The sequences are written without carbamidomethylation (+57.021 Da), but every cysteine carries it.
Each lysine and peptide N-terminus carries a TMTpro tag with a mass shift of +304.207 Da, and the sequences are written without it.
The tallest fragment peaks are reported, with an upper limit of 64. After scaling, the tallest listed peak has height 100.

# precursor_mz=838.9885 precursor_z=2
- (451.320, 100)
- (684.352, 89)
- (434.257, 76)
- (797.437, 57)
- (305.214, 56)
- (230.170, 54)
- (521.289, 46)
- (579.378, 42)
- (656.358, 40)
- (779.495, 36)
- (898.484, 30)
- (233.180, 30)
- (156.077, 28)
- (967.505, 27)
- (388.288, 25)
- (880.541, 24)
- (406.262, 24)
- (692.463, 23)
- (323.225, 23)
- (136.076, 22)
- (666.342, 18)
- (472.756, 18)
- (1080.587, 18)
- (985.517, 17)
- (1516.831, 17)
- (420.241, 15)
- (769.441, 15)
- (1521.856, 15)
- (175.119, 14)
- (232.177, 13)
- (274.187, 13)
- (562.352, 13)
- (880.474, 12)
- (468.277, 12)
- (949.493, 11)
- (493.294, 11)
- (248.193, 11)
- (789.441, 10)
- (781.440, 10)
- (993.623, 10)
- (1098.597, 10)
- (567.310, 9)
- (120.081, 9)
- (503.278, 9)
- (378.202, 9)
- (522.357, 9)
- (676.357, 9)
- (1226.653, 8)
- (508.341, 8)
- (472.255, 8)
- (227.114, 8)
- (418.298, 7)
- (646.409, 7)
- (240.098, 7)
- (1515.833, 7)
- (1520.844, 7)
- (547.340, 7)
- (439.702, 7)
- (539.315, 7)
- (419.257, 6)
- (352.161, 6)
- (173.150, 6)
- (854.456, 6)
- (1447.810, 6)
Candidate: ESYITSLQK - near certain, 99%
Mods: only the fixed ones
Chemical formula: C63[13C]14H127N13[15N]4O23
Calculated mass: 1675.9642 Da
Mass error: -1.0 ppm
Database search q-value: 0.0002
Organism: Rattus norvegicus
Neutral mass: 1675.962 Da
Stretches of unproven order: none
Peaks accounted for:
- (451.320, 100) [y1]
- (684.352, 89) [b3]
- (434.257, 76) [b1]
- (797.437, 57) [b4]
- (305.214, 56) [whole tag]
- (230.170, 54) [unassigned]
- (521.289, 46) [b2]
- (579.378, 42) [y2]
- (656.358, 40) [a3]
- (779.495, 36) [y4]
- (898.484, 30) [b5]
- (233.180, 30) [unassigned]
- (156.077, 28) [unassigned]
- (967.505, 27) [b6-H2O]
- (388.288, 25) [unassigned]
- (880.541, 24) [y5]
- (406.262, 24) [a1]
- (692.463, 23) [y3]
- (323.225, 23) [unassigned]
- (136.076, 22) [immonium Y]
- (666.342, 18) [b3-H2O]
- (472.756, 18) [unassigned]
- (1080.587, 18) [b7-H2O]
- (985.517, 17) [b6]
- (1516.831, 17) [unassigned]
- (420.241, 15) [unassigned]
- (769.441, 15) [a4]
- (1521.856, 15) [unassigned]
- (175.119, 14) [unassigned]
- (232.177, 13) [unassigned]
- (274.187, 13) [unassigned]
- (562.352, 13) [y2-NH3]
- (880.474, 12) [b5-H2O]
- (468.277, 12) [unassigned]
- (949.493, 11) [unassigned]
- (493.294, 11) [a2]
- (248.193, 11) [unassigned]
- (789.441, 10) [unassigned]
- (781.440, 10) [unassigned]
- (993.623, 10) [y6]
- (1098.597, 10) [b7]
- (567.310, 9) [unassigned]
- (120.081, 9) [unassigned]
- (503.278, 9) [b2-H2O]
- (378.202, 9) [internal YIT]
- (522.357, 9) [unassigned]
- (676.357, 9) [unassigned]
- (1226.653, 8) [b8]
- (508.341, 8) [unassigned]
- (472.255, 8) [unassigned]
- (227.114, 8) [unassigned]
- (418.298, 7) [unassigned]
- (646.409, 7) [unassigned]
- (240.098, 7) [unassigned]
- (1515.833, 7) [unassigned]
- (1520.844, 7) [unassigned]
- (547.340, 7) [unassigned]
- (439.702, 7) [unassigned]
- (539.315, 7) [unassigned]
- (419.257, 6) [unassigned]
- (352.161, 6) [unassigned]
- (173.150, 6) [unassigned]
- (854.456, 6) [unassigned]
- (1447.810, 6) [unassigned]

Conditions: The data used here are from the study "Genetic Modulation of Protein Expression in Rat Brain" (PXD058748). The sample is from Rattus norvegicus. Experimental condition: material: whole brain. Proteins were cut into peptides with trypsin. The measurements used Orbitrap Fusion as the mass spectrometer and HCD for fragmentation.